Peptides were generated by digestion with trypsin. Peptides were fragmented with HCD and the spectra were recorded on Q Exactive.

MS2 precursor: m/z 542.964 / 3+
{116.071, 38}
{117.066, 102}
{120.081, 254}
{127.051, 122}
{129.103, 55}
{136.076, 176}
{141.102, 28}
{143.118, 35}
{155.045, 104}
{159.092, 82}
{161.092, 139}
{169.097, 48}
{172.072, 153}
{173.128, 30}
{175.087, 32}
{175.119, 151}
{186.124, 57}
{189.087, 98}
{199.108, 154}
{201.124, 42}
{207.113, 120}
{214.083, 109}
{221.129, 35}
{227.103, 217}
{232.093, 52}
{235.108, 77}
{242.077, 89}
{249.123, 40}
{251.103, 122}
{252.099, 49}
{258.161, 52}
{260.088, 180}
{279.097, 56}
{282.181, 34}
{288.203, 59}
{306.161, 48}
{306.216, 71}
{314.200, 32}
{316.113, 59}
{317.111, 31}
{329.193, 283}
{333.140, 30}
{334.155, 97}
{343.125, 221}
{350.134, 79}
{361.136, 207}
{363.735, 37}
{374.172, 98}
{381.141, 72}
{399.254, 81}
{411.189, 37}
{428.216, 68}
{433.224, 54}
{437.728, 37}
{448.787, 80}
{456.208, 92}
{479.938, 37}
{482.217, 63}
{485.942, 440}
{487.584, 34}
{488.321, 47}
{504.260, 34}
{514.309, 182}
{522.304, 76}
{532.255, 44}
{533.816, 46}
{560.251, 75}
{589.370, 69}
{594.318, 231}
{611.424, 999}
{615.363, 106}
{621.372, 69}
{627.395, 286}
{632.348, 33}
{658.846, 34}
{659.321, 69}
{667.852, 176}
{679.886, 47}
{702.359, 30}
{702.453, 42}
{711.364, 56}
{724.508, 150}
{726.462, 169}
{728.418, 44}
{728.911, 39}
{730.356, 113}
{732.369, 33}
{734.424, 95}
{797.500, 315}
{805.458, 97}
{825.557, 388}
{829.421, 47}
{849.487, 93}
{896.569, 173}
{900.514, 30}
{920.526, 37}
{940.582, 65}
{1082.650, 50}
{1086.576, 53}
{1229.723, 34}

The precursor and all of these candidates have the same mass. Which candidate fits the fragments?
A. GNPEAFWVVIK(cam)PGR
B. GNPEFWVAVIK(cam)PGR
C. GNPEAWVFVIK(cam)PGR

GNPEFWVAVIK(cam)PGR (B).

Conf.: probable, 90%
Labelled peaks: imm. F = 120.081 | b2-NH3 = 155.045 | imm. W = 159.092 | b2 = 172.072 | y1 = 175.119 | b3-NH3 = 252.099 | y5²⁺ = 314.200 | y3 = 329.193 | y6²⁺ = 363.735 | internal PEF = 374.172 | b4-NH3 = 381.141 | y7²⁺ = 399.254 | internal FWV = 433.224 | y8²⁺ = 448.787 | y12³⁺ = 485.942 | internal FWVA = 504.260 | y4 = 514.309 | internal PEFW = 560.251 | y10²⁺ = 615.363 | y5 = 627.395 | internal PEFWV = 659.321 | y11²⁺ = 679.886 | y6 = 726.462 | internal PEFWVA = 730.356 | y7 = 797.500 | y8 = 896.569 | y9 = 1082.650 | y10 = 1229.723